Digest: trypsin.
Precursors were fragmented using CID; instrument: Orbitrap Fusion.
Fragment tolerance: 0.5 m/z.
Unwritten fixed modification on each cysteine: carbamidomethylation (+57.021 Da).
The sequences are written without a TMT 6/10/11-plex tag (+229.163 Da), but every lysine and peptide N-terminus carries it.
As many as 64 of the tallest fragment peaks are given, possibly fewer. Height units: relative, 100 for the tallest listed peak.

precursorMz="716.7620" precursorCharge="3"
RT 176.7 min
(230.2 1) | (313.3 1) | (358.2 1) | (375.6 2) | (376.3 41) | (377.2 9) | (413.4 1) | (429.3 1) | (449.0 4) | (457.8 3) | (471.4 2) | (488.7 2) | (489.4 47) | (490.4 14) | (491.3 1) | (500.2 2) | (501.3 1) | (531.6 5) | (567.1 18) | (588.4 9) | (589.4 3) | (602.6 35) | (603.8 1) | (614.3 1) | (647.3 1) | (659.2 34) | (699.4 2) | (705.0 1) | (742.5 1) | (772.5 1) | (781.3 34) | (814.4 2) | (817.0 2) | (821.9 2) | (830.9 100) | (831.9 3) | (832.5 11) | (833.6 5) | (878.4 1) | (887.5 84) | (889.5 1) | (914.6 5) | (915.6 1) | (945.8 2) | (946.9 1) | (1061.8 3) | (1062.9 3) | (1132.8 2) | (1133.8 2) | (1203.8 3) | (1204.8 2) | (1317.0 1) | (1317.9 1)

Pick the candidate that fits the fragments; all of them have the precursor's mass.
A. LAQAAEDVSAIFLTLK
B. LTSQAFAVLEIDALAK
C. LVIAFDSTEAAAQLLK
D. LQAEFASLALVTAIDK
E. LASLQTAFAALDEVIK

E (LASLQTAFAALDEVIK). Compare the matched b and y ions: 2 for A, 3 for B, 3 for C, 4 for D and 13 for E.

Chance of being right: 99%
Peak identities: y1 at 376.3, y1+i at 377.2, y2 at 489.4, y2+i at 490.4, b8^2 at 531.6, b9^2 at 567.1, y3 at 588.4, y3+i at 589.4, b10^2 at 602.6, b11^2 at 659.2, b13^2 at 781.3, b14^2 at 830.9, y5 at 832.5, y5+i at 833.6, b15^2 at 887.5, b7 at 914.6, b7+i at 915.6, y6 at 945.8, y6+i at 946.9, b8 at 1061.8, b9 at 1132.8, b9+i at 1133.8, b10 at 1203.8, b10+i at 1204.8